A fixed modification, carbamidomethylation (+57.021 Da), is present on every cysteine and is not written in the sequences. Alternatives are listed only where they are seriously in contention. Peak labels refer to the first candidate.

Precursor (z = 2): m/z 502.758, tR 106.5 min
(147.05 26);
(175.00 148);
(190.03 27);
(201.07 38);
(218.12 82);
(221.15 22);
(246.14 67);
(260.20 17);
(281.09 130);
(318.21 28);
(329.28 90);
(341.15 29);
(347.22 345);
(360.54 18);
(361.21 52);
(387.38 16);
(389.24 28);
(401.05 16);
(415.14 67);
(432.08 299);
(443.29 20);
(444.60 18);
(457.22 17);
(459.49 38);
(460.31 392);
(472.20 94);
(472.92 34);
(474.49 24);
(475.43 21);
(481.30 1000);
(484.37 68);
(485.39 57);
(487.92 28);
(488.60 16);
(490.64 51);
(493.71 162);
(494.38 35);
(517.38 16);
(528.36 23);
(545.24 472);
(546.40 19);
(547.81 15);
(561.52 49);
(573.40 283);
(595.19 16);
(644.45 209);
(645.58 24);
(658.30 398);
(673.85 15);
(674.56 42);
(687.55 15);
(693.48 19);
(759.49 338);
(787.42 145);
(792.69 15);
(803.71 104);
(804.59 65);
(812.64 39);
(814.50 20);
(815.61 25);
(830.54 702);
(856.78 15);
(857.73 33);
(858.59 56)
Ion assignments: 830.54 y8 | 545.24 b5 | 658.30 b6 | 460.31 y4 | 347.22 y3 | 759.49 y7 | 432.08 b4 | 573.40 y5 | 644.45 y6 | 493.71 precursor-H2O++ | 175.00 b1 | 787.42 b7 | 329.28 y3-H2O | 218.12 a2 or y2 | 246.14 b2 | 361.21 b3 | 201.07 y2-NH3 | 645.58 y6 iso1 | 546.40 b5 iso1
Interpretation: (carb)-MADAILEAK (confidence 90%)
Mods: carbamylation on the N-terminus
Theoretical neutral mass: 1003.5008 Da
Bonds covered: 7 of 8
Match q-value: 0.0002
Protein: Small ribosomal subunit protein uS2 (rpsB, P21464)
Organism: Bacillus subtilis
Precursor neutral mass: 1003.501 Da
Residues whose order the peaks leave open: A8-K9

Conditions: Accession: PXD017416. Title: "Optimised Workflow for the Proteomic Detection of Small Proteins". The sample comes from Bacillus subtilis subsp. subtilis str. 168. Proteins were cut into peptides with trypsin. Fragmentation was carried out by CID. MS2 resolution: low (0.5 m/z tolerance).